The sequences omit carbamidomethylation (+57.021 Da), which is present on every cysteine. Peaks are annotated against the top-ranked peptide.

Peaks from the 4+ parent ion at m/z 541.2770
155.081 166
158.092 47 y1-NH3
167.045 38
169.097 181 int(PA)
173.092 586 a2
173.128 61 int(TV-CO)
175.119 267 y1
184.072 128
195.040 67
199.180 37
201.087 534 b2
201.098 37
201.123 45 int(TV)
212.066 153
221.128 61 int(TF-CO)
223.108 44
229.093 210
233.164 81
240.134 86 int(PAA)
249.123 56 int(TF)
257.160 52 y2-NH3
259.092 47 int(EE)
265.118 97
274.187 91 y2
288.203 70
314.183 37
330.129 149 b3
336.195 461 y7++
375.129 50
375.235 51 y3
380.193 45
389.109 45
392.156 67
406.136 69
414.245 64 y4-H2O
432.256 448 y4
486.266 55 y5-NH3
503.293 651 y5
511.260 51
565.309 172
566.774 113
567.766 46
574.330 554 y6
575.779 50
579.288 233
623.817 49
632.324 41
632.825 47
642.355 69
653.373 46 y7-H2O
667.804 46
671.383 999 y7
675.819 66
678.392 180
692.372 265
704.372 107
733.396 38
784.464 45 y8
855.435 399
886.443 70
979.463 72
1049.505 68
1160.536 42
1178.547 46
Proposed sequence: AEEYGSHDKTFILPAAGTVR
Confidence: near certain, 99%
Next best: nothing close
Monoisotopic mass: 2161.0804 Da | Matched intensity: 60% | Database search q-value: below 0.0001 | Measured neutral mass: 2161.079 Da

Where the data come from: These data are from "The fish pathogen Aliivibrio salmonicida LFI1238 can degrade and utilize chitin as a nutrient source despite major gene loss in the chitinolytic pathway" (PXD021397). Organism: Aliivibrio salmonicida LFI1238. Recorded for this sample: strain: LFI1238; medium: minimal medium with 1% beta-chitin as sole carbon source; time: mid-exponential phase. The peptides result from digestion with trypsin. For these measurements the instrument was Q Exactive and fragmentation was done by HCD.